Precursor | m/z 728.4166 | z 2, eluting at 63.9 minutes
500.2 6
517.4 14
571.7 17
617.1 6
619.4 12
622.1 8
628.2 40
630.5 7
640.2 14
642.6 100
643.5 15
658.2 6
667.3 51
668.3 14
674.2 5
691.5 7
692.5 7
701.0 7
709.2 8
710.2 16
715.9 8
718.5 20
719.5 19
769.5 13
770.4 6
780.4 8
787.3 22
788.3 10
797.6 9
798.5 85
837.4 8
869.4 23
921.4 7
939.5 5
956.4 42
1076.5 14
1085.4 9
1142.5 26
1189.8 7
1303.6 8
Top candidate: SLLGESAPALHLNK[Label:13C(6)]
Match confidence: 99%
Lower-ranked matches: n/a
Theoretical neutral mass: 1454.8189 Da | Error: -0.1 ppm | Bond coverage: 11 of 13 | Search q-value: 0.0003 | From protein: Arf-GAP domain and FG repeat-containing protein 1 (Agfg1, Q8K2K6) | Location: 162-175 | Precursor neutral mass: 1454.819 Da | Order taken from the database: S1-L2, P8-A9
What each peak is: 517.4: y4, 571.7: y11²⁺, 619.4: y12-H2O²⁺, 628.2: y12²⁺, 630.5: y5, 640.2: b7-H2O, 658.2: b7, 780.4: y7-H2O, 798.5: y7, 869.4: y8, 921.4: b10-H2O, 956.4: y9, 1076.5: b11, 1085.4: y10, 1142.5: y11, 1189.8: b12, 1303.6: b13

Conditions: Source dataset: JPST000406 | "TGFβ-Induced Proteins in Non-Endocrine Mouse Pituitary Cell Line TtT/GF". The biological source of the sample is Mus musculus. Recorded for this sample: strain: TtT/GF; material: cultured cells; silac mix: vehicle (light) and SB431542 TGFβ receptor I inhibitor (heavy); fraction: fraction 14. Proteins were subjected to digestion with trypsin. Spectra were acquired on LTQ Orbitrap. MS2 resolution: low (0.5 m/z tolerance).